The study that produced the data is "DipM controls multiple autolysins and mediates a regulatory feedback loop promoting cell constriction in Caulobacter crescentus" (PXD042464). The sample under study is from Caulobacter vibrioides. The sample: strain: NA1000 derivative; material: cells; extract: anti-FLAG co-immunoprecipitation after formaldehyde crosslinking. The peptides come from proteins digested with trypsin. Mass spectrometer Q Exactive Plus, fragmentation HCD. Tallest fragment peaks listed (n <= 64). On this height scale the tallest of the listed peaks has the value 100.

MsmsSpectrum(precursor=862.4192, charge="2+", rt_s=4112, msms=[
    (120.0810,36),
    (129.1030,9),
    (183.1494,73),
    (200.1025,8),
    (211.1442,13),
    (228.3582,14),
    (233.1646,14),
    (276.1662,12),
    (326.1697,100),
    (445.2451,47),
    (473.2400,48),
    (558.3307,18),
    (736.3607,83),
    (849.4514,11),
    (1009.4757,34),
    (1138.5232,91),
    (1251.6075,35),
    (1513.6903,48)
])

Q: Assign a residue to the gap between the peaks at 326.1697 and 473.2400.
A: A gap of 147.0703 fits phenylalanine (F), residue mass 147.0684.

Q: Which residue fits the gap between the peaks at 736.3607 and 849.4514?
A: Gap: 113.0907 | Match: leucine or isoleucine (L/I) | Residue mass: 113.0841

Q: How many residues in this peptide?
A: The peptide has 14 residues.

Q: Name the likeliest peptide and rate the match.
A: PLDFIEC[Carbamidomethyl]IPFSETR
Reliability: confident

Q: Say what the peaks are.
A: 276.1662 y2 | 736.3607 y6 | 849.4514 y7 | 1009.4757 y8 | 1138.5232 y9 | 1251.6075 y10 | 1513.6903 y12 | 211.1442 b2 | 326.1697 b3 | 473.2400 b4 | 183.1494 a2 | 445.2451 a4 | 120.0810 imm(F)